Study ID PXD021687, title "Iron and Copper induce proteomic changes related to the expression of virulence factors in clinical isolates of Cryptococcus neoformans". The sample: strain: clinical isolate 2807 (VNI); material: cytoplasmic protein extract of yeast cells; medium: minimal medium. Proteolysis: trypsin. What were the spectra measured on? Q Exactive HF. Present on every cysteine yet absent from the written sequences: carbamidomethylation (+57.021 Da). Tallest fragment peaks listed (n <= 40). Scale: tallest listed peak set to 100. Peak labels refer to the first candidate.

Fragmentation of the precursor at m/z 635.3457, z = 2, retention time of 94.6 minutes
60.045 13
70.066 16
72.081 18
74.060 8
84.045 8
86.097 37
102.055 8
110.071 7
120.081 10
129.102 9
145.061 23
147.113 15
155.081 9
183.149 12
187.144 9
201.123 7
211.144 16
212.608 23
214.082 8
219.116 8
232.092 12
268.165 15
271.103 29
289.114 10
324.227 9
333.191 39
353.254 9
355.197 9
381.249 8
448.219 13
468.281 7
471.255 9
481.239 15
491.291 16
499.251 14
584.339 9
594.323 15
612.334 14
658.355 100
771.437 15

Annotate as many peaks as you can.
147.113: y1; 333.191: y2; 448.219: y3; 658.355: y5; 771.437: y6; 491.291: y8 2+; 145.061: b2; 232.092: b3; 289.114: b4; 499.251: b6; 612.334: b7; 129.102: y1-H2O; 214.082: b3-H2O; 271.103: b4-H2O; 481.239: b6-H2O; 594.323: b7-H2O; 60.045: a1; 471.255: a6; 584.339: a7; 155.081: int(GP); 183.149: int(PI-CO); 211.144: int(PI); 268.165: int(GPI); 324.227: int(PII); 355.197: int(SGPI); 381.249: int(GPII); 70.066: P immonium; 86.097: L/I immonium

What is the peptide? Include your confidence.
SGSGPIIPIDWK (0.99)

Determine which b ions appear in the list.
b2, b3, b4, b6 and b7.